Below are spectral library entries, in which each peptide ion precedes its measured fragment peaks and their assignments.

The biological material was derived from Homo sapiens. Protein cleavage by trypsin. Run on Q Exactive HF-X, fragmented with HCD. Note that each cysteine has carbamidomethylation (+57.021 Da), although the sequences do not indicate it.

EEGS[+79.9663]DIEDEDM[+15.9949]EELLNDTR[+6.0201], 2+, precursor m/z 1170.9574
204.087[1847]
208.160[2048]
211.145[2054]
215.104[3034]
229.119[3088]
241.082[2636] b2-H2O
242.078[2295]
259.092[2250] b2
282.187[9301] y2
300.326[2137]
300.365[3598]
314.171[2529]
323.186[1889]
327.164[1988]
358.165[2120]
397.214[3535] y3
407.265[1966]
418.296[4785]
422.255[1805]
427.187[1526]
473.187[2279] internal-DIED
482.153[9999]
484.204[1919]
511.260[8564] y4
537.282[3361]
567.242[2685]
580.128[2024] b5-H2O
585.256[1611]
595.240[1863]
596.304[1628]
613.253[3327] b6-H3PO4
624.344[6933] y5
724.285[1716]
737.421[6493] y6
742.293[1548] b7-H3PO4
779.417[2357]
840.607[1859]
856.395[1531]
866.466[3803] y7
908.461[2196]
918.439[2978]
995.508[2956] y8
1022.535[2074]
1078.544[2043] y9-CH4SO
1142.529[2286] y9
1143.549[1697]
1147.562[2379]
1181.562[4367]
1193.566[3413]
1257.571[2988] y10
1322.604[1837]
1327.627[1843]
1386.631[2418] y11
1437.641[3769] y12-CH4SO
1438.623[1745]
1439.652[1667]
1501.647[7055] y12
1552.746[2342]
1566.690[2878] y13-CH4SO
1612.703[2170] y13-H2O
1613.714[3193] y13-H2O M+1
1630.704[5380] y13
1710.805[1532]
1969.698[1551]
Reliability: very high, 99%

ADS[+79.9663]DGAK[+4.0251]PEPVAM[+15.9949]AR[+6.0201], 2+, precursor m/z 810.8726
204.165[172] internal-AK[+4.0251]
209.961[190]
242.078[132]
252.177[189] y2
256.092[267] b3-H3PO4
313.116[328]
371.118[320] b4-H3PO4
375.246[122]
410.131[271]
428.145[687] b5-H3PO4
445.235[207]
446.737[149] y8++
453.174[202]
470.250[170] y4
471.184[451]
480.799[121] y9-CH4SO++
481.168[634]
499.179[2842] b6-H3PO4
512.797[526] y9++
544.828[360] y11-CH4SO++
576.321[182]
576.826[886] y11++
602.374[688] y6-CH4SO
613.288[243]
630.299[116]
631.298[1131] b7-H3PO4
634.343[591] y12++
636.852[649]
638.411[164]
660.345[120]
666.372[1162] y6
668.349[302]
668.852[1299] y13-H3PO4++
694.368[168]
720.878[533]
721.865[126]
722.859[149]
726.365[238] y14-H3PO4++
729.386[954]
729.730[124]
729.884[5497]
730.036[136]
738.886[131]
740.361[176]
744.363[139]
752.371[180]
752.882[948]
761.382[2013]
761.883[9999] precursor-H3PO4++
770.883[513]
778.866[475]
795.405[228]
827.461[128]
828.470[3762] y8-CH4SO
857.394[382] b9-H3PO4
874.448[260]
891.462[257]
892.265[165]
892.468[7148] y8
892.674[155]
960.586[274] y9-CH4SO
1024.588[517] y9
1025.562[195]
1053.506[123]
Reliability: very high, 99%